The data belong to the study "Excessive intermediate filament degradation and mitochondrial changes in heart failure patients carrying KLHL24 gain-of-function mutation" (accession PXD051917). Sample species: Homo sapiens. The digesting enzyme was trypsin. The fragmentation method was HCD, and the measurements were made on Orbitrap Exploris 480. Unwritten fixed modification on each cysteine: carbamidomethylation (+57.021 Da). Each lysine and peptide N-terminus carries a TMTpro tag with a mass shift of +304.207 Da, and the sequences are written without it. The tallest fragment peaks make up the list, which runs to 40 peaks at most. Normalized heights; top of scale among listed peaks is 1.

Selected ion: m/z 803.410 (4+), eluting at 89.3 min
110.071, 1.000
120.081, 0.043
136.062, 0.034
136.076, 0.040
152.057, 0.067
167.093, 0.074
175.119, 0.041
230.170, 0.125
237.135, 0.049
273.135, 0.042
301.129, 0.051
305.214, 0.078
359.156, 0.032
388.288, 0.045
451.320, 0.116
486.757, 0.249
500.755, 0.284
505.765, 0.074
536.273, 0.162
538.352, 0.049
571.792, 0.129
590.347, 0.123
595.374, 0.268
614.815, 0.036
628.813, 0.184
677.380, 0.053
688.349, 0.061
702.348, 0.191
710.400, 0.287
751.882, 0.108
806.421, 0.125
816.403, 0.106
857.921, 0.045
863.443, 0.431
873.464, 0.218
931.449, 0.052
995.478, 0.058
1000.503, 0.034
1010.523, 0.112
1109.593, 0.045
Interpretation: GIDSEGHAANFVETEQIVHYNGSK
Confidence: 0.99
Elemental formula: C128[13C]14H218N34[15N]4O46
Theoretical neutral mass: 3209.6239 Da
Matched intensity: 72%
Protein match: Phosphatidylinositol-3-phosphatase SAC1 (SACM1L, Q9NTJ5)
Labelled peaks: 110.071 H immonium; 120.081 F immonium; 136.076 Y immonium; 237.135 internal-VH; 273.135 internal-HY-CO; 301.129 internal-HY; 305.214 whole tag; 359.156 internal-TEQ; 451.320 y1; 500.755 b7²⁺; 536.273 b8²⁺; 538.352 y2; 571.792 b9²⁺; 590.347 b3; 595.374 y3; 628.813 b10²⁺; 677.380 b4; 702.348 b11²⁺; 751.882 b12²⁺; 806.421 b5; 816.403 b13²⁺; 857.921 b14-H2O²⁺; 863.443 b6; 931.449 b15²⁺; 995.478 b16²⁺; 1000.503 b7